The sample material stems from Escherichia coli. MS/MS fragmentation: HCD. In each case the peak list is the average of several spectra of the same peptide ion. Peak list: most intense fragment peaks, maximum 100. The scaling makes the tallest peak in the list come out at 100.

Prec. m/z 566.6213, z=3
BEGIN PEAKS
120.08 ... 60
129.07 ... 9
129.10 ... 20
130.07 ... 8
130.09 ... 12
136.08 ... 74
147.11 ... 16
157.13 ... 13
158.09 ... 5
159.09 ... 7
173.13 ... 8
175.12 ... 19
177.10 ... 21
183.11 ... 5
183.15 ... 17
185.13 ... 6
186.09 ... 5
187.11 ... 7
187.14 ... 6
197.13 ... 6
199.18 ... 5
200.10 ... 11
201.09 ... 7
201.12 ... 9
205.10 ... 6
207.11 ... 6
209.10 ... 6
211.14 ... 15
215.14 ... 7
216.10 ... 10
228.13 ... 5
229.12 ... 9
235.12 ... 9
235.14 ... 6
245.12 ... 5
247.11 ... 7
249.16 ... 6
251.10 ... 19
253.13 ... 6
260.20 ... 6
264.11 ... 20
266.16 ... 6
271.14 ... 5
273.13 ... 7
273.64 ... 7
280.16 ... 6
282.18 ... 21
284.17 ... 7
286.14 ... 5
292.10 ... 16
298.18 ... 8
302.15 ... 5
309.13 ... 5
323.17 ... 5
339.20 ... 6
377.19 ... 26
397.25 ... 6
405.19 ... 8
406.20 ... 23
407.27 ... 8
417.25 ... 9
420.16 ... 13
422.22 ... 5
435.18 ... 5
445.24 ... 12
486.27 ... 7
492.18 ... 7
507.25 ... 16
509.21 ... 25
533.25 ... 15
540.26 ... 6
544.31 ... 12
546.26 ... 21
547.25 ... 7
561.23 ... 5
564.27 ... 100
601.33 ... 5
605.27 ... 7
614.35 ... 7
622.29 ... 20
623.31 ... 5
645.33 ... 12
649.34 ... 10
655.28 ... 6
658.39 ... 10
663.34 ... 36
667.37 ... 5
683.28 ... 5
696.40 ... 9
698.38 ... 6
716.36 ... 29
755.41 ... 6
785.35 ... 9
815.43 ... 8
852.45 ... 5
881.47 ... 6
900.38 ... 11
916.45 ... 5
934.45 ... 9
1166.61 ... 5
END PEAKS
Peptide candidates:
1. GFPLAY(ox)VGDVVGTGSSR - 99%
Modified residues: oxidation on Y6; Calculated mass: 1696.8420 Da; Explained intensity: 39%; Cleavages seen: 8 of 16; Protein: Aconitate hydratase B (acnB, P36683); Position in protein: 230-246; Taxon: Escherichia coli; Residues whose order the peaks leave open: G1-F2, L4-A5, Y6-V10, G14-S16
Peak annotations:
y1 175.12
y4 406.20
y5 507.25
y6 564.27
y7 663.34
b2 205.10
b3 302.15
b5 486.27
y1-NH3 158.09
y2-NH3 245.12
y6-H2O 546.26
y6-H2O(2+) 273.64
y7-H2O 645.33
y7-H2O(2+) 323.17
y10-H2O 916.45
a2 177.10
int. GTG 216.10
int. PLA 282.18
Imm-F 120.08
Imm-Y 136.08